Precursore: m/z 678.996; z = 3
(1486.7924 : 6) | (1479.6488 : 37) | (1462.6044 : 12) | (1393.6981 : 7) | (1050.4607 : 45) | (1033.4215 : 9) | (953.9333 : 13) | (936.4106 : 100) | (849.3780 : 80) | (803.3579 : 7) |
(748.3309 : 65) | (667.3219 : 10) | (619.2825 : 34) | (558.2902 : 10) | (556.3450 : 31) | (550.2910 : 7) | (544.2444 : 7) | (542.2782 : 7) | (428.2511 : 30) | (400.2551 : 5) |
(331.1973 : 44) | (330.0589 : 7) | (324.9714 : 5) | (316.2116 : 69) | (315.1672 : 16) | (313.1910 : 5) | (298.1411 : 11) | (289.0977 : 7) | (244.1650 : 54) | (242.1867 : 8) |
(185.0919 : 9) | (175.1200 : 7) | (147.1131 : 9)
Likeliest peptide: KGEIKPSSGTNSTEC(+57.02)QSPK, 99%
Modifications: carbamidomethylation on C15
Monoisotopic mass: 2033.9688 Da
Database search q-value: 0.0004
Protein: 5'-3' exoribonuclease 1 (XRN1, P22147)
Neutral mass: 2033.966 Da
Residues whose order the peaks leave open: K1-E3, P6-T10, C15-Q16
Assigned peaks:
(1486.7924 : 6) = unassigned | (1479.6488 : 37) = y14 | (1462.6044 : 12) = y14-NH3 | (1393.6981 : 7) = unassigned | (1050.4607 : 45) = y9 | (1033.4215 : 9) = y9-NH3 | (953.9333 : 13) = unassigned | (936.4106 : 100) = y8 | (849.3780 : 80) = y7 | (803.3579 : 7) = unassigned |
(748.3309 : 65) = y6 | (667.3219 : 10) = unassigned | (619.2825 : 34) = y5 | (558.2902 : 10) = unassigned | (556.3450 : 31) = b5 | (550.2910 : 7) = b11++ | (544.2444 : 7) = unassigned | (542.2782 : 7) = unassigned | (428.2511 : 30) = b4 | (400.2551 : 5) = a4 |
(331.1973 : 44) = y3 | (330.0589 : 7) = unassigned | (324.9714 : 5) = unassigned | (316.2116 : 69) = unassigned | (315.1672 : 16) = b3 | (313.1910 : 5) = y3-H2O | (298.1411 : 11) = b3-NH3 | (289.0977 : 7) = internal C(+57.02)Q | (244.1650 : 54) = y2 | (242.1867 : 8) = internal IK |
(185.0919 : 9) = internal PS | (175.1200 : 7) = unassigned | (147.1131 : 9) = y1

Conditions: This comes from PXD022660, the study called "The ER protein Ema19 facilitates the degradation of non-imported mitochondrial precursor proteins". Species in the dataset: Chlamydomonas reinhardtii and Saccharomyces cerevisiae. The peptides come from proteins digested with trypsin. The spectra were recorded on Q Exactive HF. The software merged each recognised isotope cluster into one peak at charge 1.